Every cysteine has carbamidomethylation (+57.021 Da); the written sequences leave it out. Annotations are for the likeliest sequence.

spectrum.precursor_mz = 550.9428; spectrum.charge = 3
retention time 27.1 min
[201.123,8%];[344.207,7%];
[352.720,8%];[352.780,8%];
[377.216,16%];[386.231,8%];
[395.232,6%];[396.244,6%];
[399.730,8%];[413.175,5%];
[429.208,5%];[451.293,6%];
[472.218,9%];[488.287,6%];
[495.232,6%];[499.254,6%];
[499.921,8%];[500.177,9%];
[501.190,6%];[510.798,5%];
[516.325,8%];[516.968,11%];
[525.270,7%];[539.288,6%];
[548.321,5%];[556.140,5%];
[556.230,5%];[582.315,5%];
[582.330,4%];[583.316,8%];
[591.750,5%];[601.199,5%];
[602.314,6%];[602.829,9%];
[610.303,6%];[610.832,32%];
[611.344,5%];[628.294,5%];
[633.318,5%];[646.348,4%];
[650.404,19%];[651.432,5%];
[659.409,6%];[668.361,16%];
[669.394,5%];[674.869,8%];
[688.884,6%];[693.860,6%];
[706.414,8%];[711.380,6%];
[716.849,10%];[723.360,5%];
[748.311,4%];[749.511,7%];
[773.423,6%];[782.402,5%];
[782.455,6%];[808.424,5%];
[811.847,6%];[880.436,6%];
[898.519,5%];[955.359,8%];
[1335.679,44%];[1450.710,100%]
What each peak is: b2 at 201.123 | y5-NH3²⁺ at 344.207 | y5²⁺ at 352.720 | b4-H2O at 413.175 | y4 at 548.321 | y10²⁺ at 582.315 | y11-NH3²⁺ at 602.314 | y11²⁺ at 610.832 | y13-H2O²⁺ at 716.849 | y14²⁺ at 782.402 | y12 at 1335.679 | y13 at 1450.710
Ranking:
- SLDDGGSTVDRPYLR [high, 99%]
PTMs: none | Chemical formula: C69H111N21O26 | Calculated monoisotopic mass: 1649.8009 Da | Mass error: +3.4 ppm | Intensity explained: 40% | Order not shown by the fragments: G6-D10, P12-R15

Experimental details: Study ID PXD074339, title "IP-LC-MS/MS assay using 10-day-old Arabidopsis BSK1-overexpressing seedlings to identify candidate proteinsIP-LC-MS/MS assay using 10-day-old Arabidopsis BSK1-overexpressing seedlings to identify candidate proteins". The sample was prepared from Arabidopsis thaliana. Recorded for this sample: material: seedlings; time: 10 days; extract: anti-GFP immunoprecipitation. The peptides result from digestion with trypsin. Acquired on timsTOF Pro with CID.